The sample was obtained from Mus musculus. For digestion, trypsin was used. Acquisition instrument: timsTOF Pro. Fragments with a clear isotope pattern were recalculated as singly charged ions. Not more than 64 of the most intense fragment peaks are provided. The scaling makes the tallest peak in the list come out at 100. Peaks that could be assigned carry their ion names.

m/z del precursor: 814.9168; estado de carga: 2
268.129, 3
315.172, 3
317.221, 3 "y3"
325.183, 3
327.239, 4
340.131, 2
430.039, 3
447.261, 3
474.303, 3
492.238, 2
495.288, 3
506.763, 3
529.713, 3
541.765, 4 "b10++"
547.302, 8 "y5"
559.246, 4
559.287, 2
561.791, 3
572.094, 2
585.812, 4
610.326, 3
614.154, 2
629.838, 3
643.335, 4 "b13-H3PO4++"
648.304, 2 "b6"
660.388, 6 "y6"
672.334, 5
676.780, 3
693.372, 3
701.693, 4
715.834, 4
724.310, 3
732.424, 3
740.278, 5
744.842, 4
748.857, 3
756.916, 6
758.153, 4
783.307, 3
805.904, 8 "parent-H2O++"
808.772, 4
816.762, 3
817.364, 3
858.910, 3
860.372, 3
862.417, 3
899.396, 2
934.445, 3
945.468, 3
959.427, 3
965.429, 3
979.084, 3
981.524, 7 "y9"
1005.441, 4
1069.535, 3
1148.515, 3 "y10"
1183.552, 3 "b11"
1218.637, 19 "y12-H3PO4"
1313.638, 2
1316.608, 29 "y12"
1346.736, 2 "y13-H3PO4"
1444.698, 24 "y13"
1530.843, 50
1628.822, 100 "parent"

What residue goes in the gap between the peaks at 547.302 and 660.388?
The match is leucine or isoleucine (L/I): gap 113.086, residue mass 113.084.

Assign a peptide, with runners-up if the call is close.
LAKPAS[Phospho]YSAITEAVK (0.98)

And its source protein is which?
Glyceraldehyde-3-phosphate dehydrogenase, testis-specific (Gapdhs, Q64467), residues 353 to 367.

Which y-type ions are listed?
y3, y5, y6, y9, y10, y12 and y13.